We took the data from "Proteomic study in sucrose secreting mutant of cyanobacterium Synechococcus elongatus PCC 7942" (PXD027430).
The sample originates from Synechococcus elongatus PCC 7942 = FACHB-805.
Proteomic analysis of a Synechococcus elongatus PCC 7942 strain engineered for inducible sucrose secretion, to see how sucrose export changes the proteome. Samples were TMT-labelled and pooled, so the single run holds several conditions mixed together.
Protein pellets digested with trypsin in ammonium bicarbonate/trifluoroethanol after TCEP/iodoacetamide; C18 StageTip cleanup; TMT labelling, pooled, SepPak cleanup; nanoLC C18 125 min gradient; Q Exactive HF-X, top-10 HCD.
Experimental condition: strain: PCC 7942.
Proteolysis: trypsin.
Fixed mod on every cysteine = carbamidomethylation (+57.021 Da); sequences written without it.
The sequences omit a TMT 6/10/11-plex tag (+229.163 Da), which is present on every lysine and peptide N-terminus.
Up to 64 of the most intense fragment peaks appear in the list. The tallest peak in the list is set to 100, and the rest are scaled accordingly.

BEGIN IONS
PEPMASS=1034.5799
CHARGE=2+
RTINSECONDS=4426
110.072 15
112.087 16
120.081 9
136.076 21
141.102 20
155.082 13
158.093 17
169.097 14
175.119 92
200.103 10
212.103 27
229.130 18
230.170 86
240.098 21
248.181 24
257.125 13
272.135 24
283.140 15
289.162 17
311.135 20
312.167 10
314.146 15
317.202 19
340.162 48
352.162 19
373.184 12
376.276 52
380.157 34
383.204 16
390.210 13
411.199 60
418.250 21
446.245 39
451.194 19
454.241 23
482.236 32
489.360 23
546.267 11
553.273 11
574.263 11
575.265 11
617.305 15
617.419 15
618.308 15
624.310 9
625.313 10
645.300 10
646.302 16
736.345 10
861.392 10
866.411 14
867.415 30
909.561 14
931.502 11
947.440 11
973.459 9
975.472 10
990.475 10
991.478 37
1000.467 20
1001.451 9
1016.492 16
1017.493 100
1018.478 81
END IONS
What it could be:
* SEPTTVSLDYSGLLK (fairly confident)
Chemical formula: C87[13C]8H156N18[15N]2O30 | Calculated mass: 2067.1505 Da | Precursor mass error: -2.6 ppm | Matched intensity: 19% | Bond coverage: 6 of 14 | Observed mass: 2067.145 Da | Order taken from the database: P3-S7, L8-D9, Y10-L13
Annotated peaks: Y immonium = 136.076, cleaved tag = 230.170, b1 = 317.202, y1 = 376.276, a2 = 418.250, b2 = 446.245, y2 = 489.360, y6 = 909.561, b7 = 931.502